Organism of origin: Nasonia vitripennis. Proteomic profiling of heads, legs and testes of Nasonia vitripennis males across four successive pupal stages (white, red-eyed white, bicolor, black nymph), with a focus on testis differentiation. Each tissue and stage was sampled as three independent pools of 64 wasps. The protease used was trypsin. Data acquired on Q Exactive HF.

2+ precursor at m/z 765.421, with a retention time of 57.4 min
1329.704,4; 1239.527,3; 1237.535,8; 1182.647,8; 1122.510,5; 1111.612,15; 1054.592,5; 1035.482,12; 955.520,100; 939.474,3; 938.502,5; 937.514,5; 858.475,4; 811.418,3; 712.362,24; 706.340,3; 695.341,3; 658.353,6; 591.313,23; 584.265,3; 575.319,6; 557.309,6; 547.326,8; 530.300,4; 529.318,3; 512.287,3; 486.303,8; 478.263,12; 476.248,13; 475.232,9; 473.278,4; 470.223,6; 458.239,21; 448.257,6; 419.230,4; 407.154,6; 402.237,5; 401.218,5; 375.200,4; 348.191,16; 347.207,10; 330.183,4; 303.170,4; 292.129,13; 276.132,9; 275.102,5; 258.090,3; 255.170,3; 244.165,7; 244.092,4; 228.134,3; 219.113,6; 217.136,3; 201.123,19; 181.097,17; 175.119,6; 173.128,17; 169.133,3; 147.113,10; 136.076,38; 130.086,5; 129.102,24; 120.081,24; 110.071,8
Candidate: SLFAGVPSLGDNKPK (99%)
Explained intensity: 63%
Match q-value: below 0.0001
From protein: Surfeit locus protein 4 homolog (A0A7M6W5M7)
Protein positions: 140-154
Taxon: Nasonia vitripennis
Measured neutral mass: 1528.827 Da
Residues whose order the peaks leave open: S1-L2, S8-L9, G10-D11, N12-K13
Ions assigned:
y9	955.520
Imm-F	120.081
y1-H2O	129.102
b5-H2O	458.239
b2	201.123
a2	173.128
b3	348.191
y11	1111.612
b5	476.248
y9²⁺	478.263
y1	147.113
FAG internal	276.132
y12	1182.647
a6	547.326
y4	486.303
y2	244.165
y6	658.353
FA internal	219.113
a5	448.257
b6	575.319
PSLGD internal	470.223
b6-H2O	557.309
b4-H2O	401.218
y1-NH3	130.086
y9-H2O	937.514
y9-NH3	938.502
y10	1054.592
y8	858.475
b4	419.230
FAGV internal	375.200
b3-H2O	330.183
y13	1329.704
AGV internal	228.134
PSLGDN internal	584.265